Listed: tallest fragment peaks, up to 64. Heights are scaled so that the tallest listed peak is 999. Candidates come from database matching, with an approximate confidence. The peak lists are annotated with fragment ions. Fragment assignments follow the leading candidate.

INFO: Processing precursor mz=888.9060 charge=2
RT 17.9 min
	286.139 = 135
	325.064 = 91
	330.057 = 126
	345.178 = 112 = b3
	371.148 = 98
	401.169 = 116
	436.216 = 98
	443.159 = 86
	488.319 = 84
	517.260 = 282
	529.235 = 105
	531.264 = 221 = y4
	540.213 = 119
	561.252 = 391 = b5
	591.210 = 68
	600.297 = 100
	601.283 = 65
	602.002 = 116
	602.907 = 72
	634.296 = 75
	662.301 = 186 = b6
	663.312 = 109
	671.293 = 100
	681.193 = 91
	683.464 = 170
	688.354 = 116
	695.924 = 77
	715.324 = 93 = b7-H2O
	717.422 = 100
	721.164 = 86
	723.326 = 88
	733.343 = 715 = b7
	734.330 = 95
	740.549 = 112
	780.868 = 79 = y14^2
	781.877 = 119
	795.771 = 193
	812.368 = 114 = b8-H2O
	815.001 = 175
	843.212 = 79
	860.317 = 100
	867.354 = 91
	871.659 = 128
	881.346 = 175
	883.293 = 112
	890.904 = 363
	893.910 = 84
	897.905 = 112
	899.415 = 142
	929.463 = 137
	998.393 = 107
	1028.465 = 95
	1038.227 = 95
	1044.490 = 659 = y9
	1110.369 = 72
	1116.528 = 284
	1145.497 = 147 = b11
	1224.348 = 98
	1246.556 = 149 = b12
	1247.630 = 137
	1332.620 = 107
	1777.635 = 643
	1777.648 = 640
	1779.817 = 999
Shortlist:
1) TDKTDTAPEGETPMQR	good
Theoretical neutral mass: 1775.7996 Da | Precursor mass error: -1.2 ppm | Share of listed intensity explained: 26% | From protein: Uncharacterized protein (CCNA_01079, A0A0H3C8K8) | Organism: Caulobacter vibrioides | Neutral mass: 1775.797 Da | Order taken from the database: T1-D2, T4-D5, P8-E11, P13-R16

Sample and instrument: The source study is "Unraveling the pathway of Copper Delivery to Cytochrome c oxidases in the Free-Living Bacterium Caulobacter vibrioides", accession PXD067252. Derived from Caulobacter vibrioides NA1000. Conditions of this sample: strain: NA1000; material: whole cells. Proteins were cut into peptides with trypsin. Data acquired on timsTOF Pro.